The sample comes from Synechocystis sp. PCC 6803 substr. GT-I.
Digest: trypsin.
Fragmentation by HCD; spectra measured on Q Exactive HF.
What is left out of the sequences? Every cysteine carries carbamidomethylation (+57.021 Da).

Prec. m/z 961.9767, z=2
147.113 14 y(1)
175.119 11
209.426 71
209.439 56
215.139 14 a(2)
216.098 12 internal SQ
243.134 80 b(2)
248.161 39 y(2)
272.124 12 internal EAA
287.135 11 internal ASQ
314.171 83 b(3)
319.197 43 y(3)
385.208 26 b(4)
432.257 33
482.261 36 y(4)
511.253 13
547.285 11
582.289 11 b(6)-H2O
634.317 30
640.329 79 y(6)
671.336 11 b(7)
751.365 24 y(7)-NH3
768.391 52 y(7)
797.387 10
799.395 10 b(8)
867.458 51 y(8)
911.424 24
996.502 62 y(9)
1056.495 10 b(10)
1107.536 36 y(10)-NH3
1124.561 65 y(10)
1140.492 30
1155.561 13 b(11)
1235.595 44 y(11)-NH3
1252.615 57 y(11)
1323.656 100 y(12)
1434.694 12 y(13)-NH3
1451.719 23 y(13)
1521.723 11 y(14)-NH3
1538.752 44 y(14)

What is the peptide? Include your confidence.
LEAASQAQQEVQGTYATK
P(correct): 99%

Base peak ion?
Ion: y(12). m/z: 1323.656. Corresponds to the last 12 residues (AQQEVQGTYATK), charge 1+.